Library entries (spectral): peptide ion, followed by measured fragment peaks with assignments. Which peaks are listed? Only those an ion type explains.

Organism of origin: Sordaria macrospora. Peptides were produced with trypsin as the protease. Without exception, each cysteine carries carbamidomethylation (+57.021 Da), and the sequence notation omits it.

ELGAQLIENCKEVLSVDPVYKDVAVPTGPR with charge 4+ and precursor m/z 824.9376
242.150	3	internal QL
243.134	10	b2
257.125	14	internal GAQ
282.145	10	b3-H2O
292.165	7	internal YK
300.153	4	b3
302.133	3	internal SVD
312.156	4	internal VDP
353.182	21	b4-H2O
370.208	13	internal LGAQ
481.239	22	b5-H2O
488.286	3	internal PVYK
510.268	3	y5-NH3
520.297	3	y10++
527.293	51	y5
594.324	23	b6-H2O
612.331	5	b6
626.363	14	y6
697.398	30	y7
707.404	4	b7-H2O
796.467	19	y8
895.793	4	y24+++
911.494	52	y9
1039.588	26	y10
1202.649	34	y11
1301.703	3	y12
1367.646	8	b12-H2O
1398.764	100	y13
1466.723	3	b13-H2O
1513.798	21	y14
1699.897	28	y16
1812.979	24	y17
2572.294	27	y23
ID confidence: very high

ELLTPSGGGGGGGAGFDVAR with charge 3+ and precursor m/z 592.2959
129.066	4	internal GA
157.097	3	internal PS-CO
171.112	2	internal VA
172.071	3	internal GGG
175.119	9	y1
177.102	7	internal GF-CO
185.092	5	internal PS
205.097	2	internal GF
215.138	29	a2
225.122	4	b2-H2O
242.114	2	internal PSG
243.133	21	b2
246.155	7	y2
299.133	2	internal PSGG
320.122	4	internal GFD
338.207	7	b3-H2O
345.224	23	y3
356.218	7	b3
439.254	21	b4-H2O
457.266	9	b4
460.251	30	y4
607.321	18	y5
650.804	4	y16-H2O++
659.810	13	y16++
664.341	100	y6
735.379	20	y7
792.397	17	y8
849.419	15	y9
906.440	10	y10
963.453	7	y11
1020.480	6	y12
1022.480	3	b13-H2O
1040.494	6	b13
1077.499	5	y13
1134.523	12	y14
1221.560	11	y15
ID confidence: very high

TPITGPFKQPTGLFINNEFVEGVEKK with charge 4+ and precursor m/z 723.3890
211.144	11	internal PI
215.139	11	internal IT
229.092	10	internal NN
244.093	9	internal NE
256.129	9	internal TGP
275.207	23	y2
294.180	12	b3-H2O
312.191	28	b3
369.213	14	internal PITG
373.223	9	internal PFK
386.242	9	y3-H2O
395.226	9	b4-H2O
404.249	12	y3
413.240	18	b4
452.247	11	b5-H2O
560.339	46	y5
629.360	11	internal PTGLFI
669.875	12	b13++
671.371	17	y6-H2O
689.382	74	y6
714.385	13	b7
788.451	79	y7
842.477	31	b8
935.519	100	y8
970.525	29	b9
1064.559	31	y9
1178.603	32	y10
1275.619	18	y11-NH3
1292.643	59	y11
1405.722	21	y12
1485.818	46	b14
1552.793	26	y13
1921.003	84	y17
ID confidence: very high

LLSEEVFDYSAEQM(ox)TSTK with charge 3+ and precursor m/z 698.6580
147.113	19	y1
159.076	12	internal SA
173.092	5	internal AE-CO
189.086	9	internal TS
199.180	91	a2
201.086	12	internal AE
201.123	9	internal LS
217.081	38	internal SE
227.175	41	b2
229.119	6	internal EV
233.093	8	internal YS-H2O
248.160	17	y2
251.102	21	internal YS
263.102	26	internal FD
314.206	6	b3
328.115	6	internal SEE-H2O
335.192	31	y3
346.124	62	internal SEE
436.240	27	y4
445.193	29	internal SEEV
459.208	16	internal LSEE
519.277	21	y5-CH4SO
544.297	5	a5
554.281	5	b5-H2O
572.288	18	b5
583.274	39	y5
647.335	19	y6-CH4SO
653.348	8	b6-H2O
671.368	26	b6
694.311	25	y6-NH3
711.336	66	y6
776.376	41	y7-CH4SO
800.409	5	b7-H2O
818.423	12	b7
822.361	16	y7-H2O
840.376	100	y7
847.413	40	y8-CH4SO
911.410	94	y8
933.450	67	b8
981.422	6	y9-NH3
998.441	85	y9
1097.509	13	y10-CH4SO
1144.496	6	y10-NH3
1161.487	9	y10
1276.527	22	y11
1406.580	6	y12-NH3
ID confidence: very high